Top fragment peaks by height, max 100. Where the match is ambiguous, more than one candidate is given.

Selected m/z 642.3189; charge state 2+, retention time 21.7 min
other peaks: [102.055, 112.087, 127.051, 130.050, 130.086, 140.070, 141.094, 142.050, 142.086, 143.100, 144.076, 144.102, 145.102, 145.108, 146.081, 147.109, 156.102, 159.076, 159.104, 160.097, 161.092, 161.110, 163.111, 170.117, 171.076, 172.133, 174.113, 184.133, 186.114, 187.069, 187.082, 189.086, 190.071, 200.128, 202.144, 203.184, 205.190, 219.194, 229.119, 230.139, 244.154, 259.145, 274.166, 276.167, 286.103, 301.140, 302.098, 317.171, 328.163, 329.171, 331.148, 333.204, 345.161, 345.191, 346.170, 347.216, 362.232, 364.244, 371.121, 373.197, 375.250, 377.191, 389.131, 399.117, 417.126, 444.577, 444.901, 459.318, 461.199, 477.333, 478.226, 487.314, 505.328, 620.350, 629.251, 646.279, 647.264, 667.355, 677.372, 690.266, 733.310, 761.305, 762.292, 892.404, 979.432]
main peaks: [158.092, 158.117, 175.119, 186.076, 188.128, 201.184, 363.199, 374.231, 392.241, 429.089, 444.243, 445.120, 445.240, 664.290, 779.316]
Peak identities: y1 +R = 175.119, y2 +T = 276.167, y3 +S = 363.199, y4 +D = 478.226, y6 +GE = 664.290, y7 +N[Deamidated] = 779.316, y8 +L = 892.404, b1 +[iTRAQ8plex]-S = 392.241, b2 +L = 505.328, b3 +N[Deamidated] = 620.350, b4 +G = 677.372, y1-NH3 = 158.092, y3-H2O = 345.191, y3-NH3 = 346.170, y4-NH3 = 461.199, y6-H2O = 646.279, y6-NH3 = 647.264, y7-H2O = 761.305, y7-NH3 = 762.292, b2-H2O = 487.314, a2 = 477.333, N[Deamidated]GE internal = 302.098, GEDS internal = 389.131, N[Deamidated]GED internal = 417.126, E immonium = 102.055, R-NH3 immonium = 112.087
Suggested sequence: [iTRAQ8plex]-SLN[Deamidated]GEDSTR
Estimated confidence: 0.99
PTMs: an iTRAQ 8-plex tag on the N-terminus and deamidation on N3
Calculated mass: 1282.6308 Da
Error: -5.9 ppm
Matched intensity: 31%
Neutral mass: 1282.623 Da

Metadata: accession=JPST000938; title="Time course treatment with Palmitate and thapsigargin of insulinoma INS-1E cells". In terms of species, the sample is from Rattus rattus. Sample conditions: material: INS-1E insulinoma cells; strain: INS-1E. The protease used was trypsin. The peptide ions were fragmented by HCD; the mass spectrometer was LTQ Orbitrap Velos.